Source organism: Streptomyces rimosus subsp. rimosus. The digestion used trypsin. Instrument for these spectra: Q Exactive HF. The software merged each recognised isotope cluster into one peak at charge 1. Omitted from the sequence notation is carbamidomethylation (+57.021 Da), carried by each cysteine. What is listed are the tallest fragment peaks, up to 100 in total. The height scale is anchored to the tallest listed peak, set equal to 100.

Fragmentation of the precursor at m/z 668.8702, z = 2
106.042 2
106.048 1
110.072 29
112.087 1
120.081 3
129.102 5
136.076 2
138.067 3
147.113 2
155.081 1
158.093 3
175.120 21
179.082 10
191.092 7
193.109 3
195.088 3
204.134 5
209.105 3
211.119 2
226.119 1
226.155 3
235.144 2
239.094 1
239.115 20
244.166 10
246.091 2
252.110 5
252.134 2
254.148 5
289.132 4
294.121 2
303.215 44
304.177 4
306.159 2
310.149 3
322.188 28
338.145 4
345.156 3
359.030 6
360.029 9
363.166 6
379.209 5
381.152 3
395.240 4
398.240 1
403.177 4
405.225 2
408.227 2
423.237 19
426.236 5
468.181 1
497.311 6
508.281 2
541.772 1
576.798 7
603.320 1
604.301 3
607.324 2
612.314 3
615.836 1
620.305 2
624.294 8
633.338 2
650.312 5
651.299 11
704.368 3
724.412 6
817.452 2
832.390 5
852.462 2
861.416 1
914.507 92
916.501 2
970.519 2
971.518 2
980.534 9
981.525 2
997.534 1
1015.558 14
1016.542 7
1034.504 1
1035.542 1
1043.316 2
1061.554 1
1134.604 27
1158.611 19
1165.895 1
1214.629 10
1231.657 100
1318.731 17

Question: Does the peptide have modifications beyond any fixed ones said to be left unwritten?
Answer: No reportable modification.

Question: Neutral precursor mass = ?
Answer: 1335.726 Da, obtained as 2 × (m/z − 1.00728).

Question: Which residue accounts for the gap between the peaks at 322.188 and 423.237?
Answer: Gap 101.049: threonine (T), residue mass 101.048.

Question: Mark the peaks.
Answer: y1 (175.12); y2 (303.22); y6 (633.34); y7 (704.37); y8 (817.45); y9 (914.51); y10 (1015.56); y10^2 (508.28); b3 (322.19); b4 (423.24); y1-17 (158.09); y10-18 (997.53); y11-18 (1134.60); y12-18^2 (603.32); b3-18 (304.18); b4-18 (405.23); a4 (395.24); int. AH (209.11); int. HT-28 (211.12); int. HT (239.12); int. AHT (310.15); imm H (110.07); imm R-17 (112.09)

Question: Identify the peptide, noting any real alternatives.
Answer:
1. LAHTPLATGGDKR	99%

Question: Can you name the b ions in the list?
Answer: b3 and b4.

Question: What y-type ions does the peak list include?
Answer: y1, y2, y6, y7, y8, y9 and y10.

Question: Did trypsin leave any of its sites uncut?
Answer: The chain stayed uncut after K12, which makes 1.

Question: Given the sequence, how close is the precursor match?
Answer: Referenced to the computed m/z of 668.8702, the error is 0.0 ppm.